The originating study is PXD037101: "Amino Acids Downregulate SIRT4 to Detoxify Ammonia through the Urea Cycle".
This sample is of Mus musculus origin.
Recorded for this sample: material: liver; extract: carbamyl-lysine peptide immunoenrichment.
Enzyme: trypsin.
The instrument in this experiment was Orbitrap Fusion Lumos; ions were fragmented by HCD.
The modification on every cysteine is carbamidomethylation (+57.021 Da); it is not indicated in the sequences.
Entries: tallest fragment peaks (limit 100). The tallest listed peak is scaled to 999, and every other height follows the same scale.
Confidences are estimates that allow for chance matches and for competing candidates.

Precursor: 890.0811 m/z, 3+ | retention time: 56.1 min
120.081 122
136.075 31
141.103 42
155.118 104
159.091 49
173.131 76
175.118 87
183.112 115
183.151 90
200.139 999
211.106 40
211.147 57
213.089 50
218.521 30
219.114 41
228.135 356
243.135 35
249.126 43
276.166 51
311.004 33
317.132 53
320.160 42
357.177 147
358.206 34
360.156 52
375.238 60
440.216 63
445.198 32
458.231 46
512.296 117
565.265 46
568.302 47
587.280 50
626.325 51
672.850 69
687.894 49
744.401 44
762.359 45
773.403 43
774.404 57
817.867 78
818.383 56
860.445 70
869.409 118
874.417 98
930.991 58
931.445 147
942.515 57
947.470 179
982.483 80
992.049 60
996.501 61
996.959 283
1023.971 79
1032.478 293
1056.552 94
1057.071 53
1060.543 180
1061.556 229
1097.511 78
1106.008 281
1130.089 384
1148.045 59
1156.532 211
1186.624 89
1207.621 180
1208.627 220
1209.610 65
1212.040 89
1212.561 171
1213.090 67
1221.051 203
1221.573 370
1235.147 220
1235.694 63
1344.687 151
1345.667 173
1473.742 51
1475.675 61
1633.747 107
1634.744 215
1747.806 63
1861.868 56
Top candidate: no peptide assigned
Neutral mass: 2667.221 Da